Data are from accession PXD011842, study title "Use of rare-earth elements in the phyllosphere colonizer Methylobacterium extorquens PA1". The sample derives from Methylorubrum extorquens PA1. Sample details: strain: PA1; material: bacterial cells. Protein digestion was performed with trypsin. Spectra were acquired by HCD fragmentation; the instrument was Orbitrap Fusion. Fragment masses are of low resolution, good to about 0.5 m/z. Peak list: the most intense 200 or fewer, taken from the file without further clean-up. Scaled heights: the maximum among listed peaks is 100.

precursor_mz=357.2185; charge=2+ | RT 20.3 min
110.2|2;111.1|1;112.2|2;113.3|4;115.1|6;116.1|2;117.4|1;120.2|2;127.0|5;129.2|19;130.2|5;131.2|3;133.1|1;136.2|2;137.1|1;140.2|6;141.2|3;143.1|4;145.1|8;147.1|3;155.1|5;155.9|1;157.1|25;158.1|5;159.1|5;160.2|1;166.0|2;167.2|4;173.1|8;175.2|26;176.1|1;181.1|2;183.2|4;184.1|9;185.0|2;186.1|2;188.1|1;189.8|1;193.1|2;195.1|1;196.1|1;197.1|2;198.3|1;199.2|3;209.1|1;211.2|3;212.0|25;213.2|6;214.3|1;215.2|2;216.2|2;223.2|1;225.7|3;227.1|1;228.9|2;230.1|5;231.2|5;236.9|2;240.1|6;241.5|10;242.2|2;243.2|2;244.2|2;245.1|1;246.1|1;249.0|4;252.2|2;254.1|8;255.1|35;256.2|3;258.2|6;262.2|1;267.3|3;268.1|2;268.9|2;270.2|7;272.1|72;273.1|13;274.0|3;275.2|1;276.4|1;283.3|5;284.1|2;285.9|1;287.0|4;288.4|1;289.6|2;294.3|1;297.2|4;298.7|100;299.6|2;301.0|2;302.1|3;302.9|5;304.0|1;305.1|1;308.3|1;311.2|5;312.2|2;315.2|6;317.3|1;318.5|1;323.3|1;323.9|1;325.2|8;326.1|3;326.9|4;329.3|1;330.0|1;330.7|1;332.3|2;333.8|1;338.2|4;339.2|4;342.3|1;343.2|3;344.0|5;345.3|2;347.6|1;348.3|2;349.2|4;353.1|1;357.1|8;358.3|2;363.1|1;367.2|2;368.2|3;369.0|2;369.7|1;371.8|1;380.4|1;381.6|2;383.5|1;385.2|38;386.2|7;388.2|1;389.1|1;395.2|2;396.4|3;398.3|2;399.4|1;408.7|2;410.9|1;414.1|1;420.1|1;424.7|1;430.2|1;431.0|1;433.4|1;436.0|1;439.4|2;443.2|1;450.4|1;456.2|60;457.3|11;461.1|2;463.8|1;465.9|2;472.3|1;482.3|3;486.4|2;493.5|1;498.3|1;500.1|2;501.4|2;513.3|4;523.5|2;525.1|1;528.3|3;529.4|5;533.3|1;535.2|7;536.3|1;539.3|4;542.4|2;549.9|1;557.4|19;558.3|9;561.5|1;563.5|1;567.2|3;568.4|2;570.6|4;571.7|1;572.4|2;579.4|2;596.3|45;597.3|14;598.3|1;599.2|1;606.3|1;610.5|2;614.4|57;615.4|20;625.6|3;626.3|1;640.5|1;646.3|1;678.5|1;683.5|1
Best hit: VGTAIPR
Conf.: 0.99
Mods: none
Chemical formula: C31H56N10O9
Monoisotopic mass: 712.4232 Da
Error: -1.0 ppm
Matched intensity: 40%
Bond coverage: 6 of 6
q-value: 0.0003
Stretches of unproven order: none
Ion assignments: a2 (129.2); b2 (157.1); y1 (175.2); b3-H2O (240.1); y2-H2O (254.1); y2-NH3 (255.1); b3 (258.2); y2 (272.1); b4-H2O (311.2); y3 (385.2); y3 13C (386.2); y4 (456.2); y4 13C (457.3); y5 (557.4); y5 13C (558.3); y6 (614.4); y6 13C (615.4)